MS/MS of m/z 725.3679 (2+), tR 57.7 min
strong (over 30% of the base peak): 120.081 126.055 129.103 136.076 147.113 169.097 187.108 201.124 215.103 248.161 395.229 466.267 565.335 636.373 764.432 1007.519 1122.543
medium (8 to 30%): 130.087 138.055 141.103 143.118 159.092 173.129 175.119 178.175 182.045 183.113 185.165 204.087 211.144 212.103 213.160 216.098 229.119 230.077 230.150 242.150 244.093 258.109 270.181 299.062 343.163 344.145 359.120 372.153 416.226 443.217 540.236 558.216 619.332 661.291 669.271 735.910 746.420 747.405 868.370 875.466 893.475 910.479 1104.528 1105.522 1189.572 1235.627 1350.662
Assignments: y1+ (147.113), y2+ (248.161), y3+ (395.229), y4+ (466.267), y5+ (565.335), y6+ (636.373), y7+ (764.432), y8+ (893.475), y9+ (1007.519), y10+ (1122.543), y11+ (1235.627), y12+ (1350.662), b2+ (215.103), b4+ (443.217), y1-H2O+ (129.103), y1-NH3+ (130.087), y2-H2O+ (230.150), y7-H2O+ (746.420), y7-NH3+ (747.405), y8-H2O+ (875.466), y10-H2O+ (1104.528), y10-NH3+ (1105.522), b5-NH3+ (540.236), b6-NH3+ (669.271), b8-NH3+ (868.370), a2+ (187.108), internal DL-CO (201.124), internal NE-CO (216.098), internal DL (229.119), internal DN (230.077), internal AVA (242.150), internal NE (244.093), internal EQ (258.109), internal LDN (343.163), internal DLD (344.145), internal DNE (359.120), internal NEQ (372.153), imm F (120.081)
Peptide matches:
- VDLDNEQAVAFTK (99%)
Modified residues: none; Formula: C63H100N16O23; Calculated mass: 1448.7147 Da; Explained intensity: 72%; Bond coverage: 12 of 12; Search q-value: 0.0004; Observed mass: 1448.721 Da; Peptide ends: one end was not made by the enzyme; Order not fixed by the main ion series: none

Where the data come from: Protease for the digest: trypsin. Instrument: Orbitrap Fusion Lumos; fragmentation: HCD.